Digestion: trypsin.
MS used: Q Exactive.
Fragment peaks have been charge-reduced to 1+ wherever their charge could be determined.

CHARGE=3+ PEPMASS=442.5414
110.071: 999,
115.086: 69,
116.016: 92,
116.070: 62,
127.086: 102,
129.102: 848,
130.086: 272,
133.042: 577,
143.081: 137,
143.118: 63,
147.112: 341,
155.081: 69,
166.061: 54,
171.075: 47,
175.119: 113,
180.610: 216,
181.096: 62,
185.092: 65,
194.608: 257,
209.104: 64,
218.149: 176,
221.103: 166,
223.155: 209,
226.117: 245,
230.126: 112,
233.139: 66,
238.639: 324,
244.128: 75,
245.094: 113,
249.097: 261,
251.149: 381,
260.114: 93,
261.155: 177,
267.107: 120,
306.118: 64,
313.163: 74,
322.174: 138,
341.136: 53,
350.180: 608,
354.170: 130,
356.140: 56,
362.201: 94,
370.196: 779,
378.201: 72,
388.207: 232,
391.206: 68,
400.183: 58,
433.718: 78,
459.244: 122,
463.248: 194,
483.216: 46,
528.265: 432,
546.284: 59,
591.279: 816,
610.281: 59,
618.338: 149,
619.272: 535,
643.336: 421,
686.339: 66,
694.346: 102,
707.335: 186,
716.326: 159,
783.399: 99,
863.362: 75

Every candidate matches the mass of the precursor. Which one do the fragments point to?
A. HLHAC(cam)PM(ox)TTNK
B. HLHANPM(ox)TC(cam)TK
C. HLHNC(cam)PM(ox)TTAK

Answer: A

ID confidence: confident, 99%
Explained peaks: [(147.112, "y1"), (261.155, "y2"), (362.201, "y3"), (463.248, "y4"), (610.281, "y5"), (707.335, "y6"), (354.170, "y6++"), (251.149, "b2"), (388.207, "b3"), (194.608, "b3++"), (459.244, "b4"), (230.126, "b4++"), (619.272, "b5"), (716.326, "b6"), (863.362, "b7"), (129.102, "y1-H2O"), (130.086, "y1-NH3"), (244.128, "y2-NH3"), (546.284, "y5-CH4SO"), (643.336, "y6-CH4SO"), (322.174, "y6-CH4SO++"), (233.139, "b2-H2O"), (370.196, "b3-H2O"), (223.155, "a2"), (591.279, "a5"), (209.104, "int(HA)"), (245.094, "int(PM(ox))"), (110.071, "imm(H)"), (133.042, "imm(C(cam))")]